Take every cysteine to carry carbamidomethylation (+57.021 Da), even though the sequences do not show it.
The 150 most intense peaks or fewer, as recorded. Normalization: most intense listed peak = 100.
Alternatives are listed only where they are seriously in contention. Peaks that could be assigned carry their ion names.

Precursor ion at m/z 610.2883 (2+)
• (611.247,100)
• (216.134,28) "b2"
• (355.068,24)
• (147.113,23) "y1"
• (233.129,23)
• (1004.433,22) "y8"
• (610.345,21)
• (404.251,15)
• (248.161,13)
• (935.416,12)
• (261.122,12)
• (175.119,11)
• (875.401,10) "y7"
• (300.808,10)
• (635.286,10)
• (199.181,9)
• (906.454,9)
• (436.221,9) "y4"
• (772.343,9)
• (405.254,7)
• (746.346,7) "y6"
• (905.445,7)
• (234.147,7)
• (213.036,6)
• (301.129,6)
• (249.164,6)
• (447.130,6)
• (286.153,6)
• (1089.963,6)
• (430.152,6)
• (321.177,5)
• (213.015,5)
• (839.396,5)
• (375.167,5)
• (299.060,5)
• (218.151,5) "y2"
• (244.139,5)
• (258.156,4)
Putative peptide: SKEEFYSMAK
P(correct): 99%
Monoisotopic mass: 1218.5591 Da | Explained intensity: 22% | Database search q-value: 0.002 | Protein match: Villin-like (Predicted), isoform CRA_b (Vill_predicted, A6I3U7) | Precursor neutral mass: 1218.562 Da | Residues the ladder does not order: S1-K2, F5-Y6, S7-M8

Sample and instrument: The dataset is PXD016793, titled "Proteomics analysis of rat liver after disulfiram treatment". Species of origin: Rattus norvegicus. Sample conditions: strain: Sprague-Dawley; material: liver; treatment: none (standard diet alone); dose: 0 mg/kg body weight; medium: standard diet; time: 12 weeks. Enzyme used for proteolysis: trypsin. The peptide ions were fragmented by HCD; the mass spectrometer was Q Exactive.